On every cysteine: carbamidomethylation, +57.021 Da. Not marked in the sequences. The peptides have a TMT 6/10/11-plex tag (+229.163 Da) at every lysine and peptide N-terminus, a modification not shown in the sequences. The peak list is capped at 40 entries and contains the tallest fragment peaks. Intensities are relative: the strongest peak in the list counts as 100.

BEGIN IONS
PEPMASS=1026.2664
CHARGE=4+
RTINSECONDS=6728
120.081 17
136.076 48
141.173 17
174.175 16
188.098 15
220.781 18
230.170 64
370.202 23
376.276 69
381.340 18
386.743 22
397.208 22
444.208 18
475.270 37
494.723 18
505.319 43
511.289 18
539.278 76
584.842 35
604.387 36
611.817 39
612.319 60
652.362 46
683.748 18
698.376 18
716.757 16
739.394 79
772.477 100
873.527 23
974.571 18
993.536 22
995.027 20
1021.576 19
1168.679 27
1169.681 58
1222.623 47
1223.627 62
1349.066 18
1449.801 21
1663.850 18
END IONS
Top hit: GHDLSPLASDILTNTSGSMDEGDDYLPPTTPAVEK
Probability: 0.90
Modified residues: only the fixed ones
Chemical formula: C171[13C]8H283N41[15N]2O64S
Calculated mass: 4101.0142 Da
Error: +5.4 ppm
Bond coverage: 12 of 34
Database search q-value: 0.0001
Precursor neutral mass: 4101.036 Da
Order taken from the database: G1-D3, P6-L7, A8-D10, I11-L26, P31-A32
Assignments: 772.477 -> y5; 739.394 -> b5; 539.278 -> b3; 376.276 -> y1; 230.170 -> tag ion; 1223.627 -> b10 isotope; 136.076 -> Y immonium; 1222.623 -> b10; 652.362 -> b4; 505.319 -> y2; 611.817 -> b10++; 475.270 -> b7++; 604.387 -> y3; 584.842 -> y9++; 1168.679 -> y9; 370.202 -> b5++; 873.527 -> y6; 386.743 -> y5++; 397.208 -> internal-PPTT; 974.571 -> y7

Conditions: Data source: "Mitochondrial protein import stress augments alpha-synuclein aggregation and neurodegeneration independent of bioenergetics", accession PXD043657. organism=Mus musculus. Experimental condition: material: spinal cord, Triton X-100 insoluble fraction; extract: 0.5% Triton X-100 insoluble fraction. Proteins were proteolysed with trypsin. Instrument = Orbitrap Fusion Lumos.